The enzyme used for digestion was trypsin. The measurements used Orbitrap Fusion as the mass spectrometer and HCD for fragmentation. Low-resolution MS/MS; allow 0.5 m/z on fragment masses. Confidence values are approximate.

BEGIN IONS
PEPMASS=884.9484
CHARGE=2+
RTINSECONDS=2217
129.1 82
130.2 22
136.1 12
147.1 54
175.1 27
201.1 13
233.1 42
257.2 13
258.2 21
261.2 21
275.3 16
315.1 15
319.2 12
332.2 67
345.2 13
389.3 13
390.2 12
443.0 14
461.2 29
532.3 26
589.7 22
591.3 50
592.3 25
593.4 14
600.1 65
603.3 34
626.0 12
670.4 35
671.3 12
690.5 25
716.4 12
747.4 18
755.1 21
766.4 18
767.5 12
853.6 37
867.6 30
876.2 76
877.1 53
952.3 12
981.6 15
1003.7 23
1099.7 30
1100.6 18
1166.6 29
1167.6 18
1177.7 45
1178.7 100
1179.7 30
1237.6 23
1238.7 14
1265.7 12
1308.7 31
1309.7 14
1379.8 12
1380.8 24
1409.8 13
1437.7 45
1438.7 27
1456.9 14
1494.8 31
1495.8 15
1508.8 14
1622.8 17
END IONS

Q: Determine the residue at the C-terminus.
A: K, lysine.

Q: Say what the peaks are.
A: 129.1: y1-H2O, 136.1: imm Y, 147.1: y1, 233.1: a2, 257.2: y2-H2O, 258.2: y2-NH3, 261.2: b2, 275.3: y2, 315.1: y3-NH3, 332.2: y3, 390.2: b3, 461.2: y4, 532.3: y5, 603.3: y6, 626.0: y11++, 690.5: y12++, 716.4: b6-H2O, 755.1: y13++, 766.4: y7, 876.2: prec-H2O++, 1003.7: b8, 1166.6: b9, 1167.6: b9 isotope, 1237.6: b10, 1238.7: b10 isotope, 1308.7: b11, 1309.7: b11 isotope, 1379.8: y12, 1409.8: a12, 1437.7: b12, 1438.7: b12 isotope, 1494.8: b13, 1495.8: b13 isotope, 1508.8: y13, 1622.8: b14

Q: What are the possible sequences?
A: FLEETNRLYAAEGQK - confident

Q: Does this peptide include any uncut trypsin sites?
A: n = 1; after R7.